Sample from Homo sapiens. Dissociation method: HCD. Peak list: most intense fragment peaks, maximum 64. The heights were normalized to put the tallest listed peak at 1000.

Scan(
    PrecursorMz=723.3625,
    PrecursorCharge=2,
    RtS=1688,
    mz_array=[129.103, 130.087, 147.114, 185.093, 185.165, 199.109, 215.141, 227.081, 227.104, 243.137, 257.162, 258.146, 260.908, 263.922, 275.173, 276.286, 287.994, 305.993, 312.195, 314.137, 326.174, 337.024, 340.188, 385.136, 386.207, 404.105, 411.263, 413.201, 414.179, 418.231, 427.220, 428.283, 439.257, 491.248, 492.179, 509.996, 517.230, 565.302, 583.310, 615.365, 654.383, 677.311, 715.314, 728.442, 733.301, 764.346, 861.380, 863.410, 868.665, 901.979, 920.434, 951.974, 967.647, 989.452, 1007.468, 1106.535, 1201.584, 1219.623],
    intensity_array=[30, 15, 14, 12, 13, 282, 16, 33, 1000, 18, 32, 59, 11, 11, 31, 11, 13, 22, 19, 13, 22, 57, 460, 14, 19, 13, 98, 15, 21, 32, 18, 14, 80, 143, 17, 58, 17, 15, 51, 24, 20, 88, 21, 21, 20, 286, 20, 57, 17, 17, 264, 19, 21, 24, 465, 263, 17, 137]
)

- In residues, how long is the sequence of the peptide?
  14 residues long.

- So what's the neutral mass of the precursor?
  The value is 1444.710 Da, the product of (m/z − 1.00728) and 2.

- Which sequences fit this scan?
  PEIVSGVSGESEQK
Confidence: 99%
Other contenders: none in contention

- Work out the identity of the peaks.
  147.114 -> y1; 275.173 -> y2; 491.248 -> y4; 677.311 -> y6; 764.346 -> y7; 863.410 -> y8; 920.434 -> y9; 1007.468 -> y10; 1106.535 -> y11; 1219.623 -> y12; 227.104 -> b2; 340.188 -> b3; 439.257 -> b4; 583.310 -> b6; 129.103 -> y1-H2O; 130.087 -> y1-NH3; 257.162 -> y2-H2O; 258.146 -> y2-NH3; 386.207 -> y3-H2O; 989.452 -> y10-H2O; 565.302 -> b6-H2O; 199.109 -> a2; 312.195 -> a3; 411.263 -> a4; 215.141 -> int. EI-CO; 243.137 -> int. EI

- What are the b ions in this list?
  b2, b3, b4 and b6.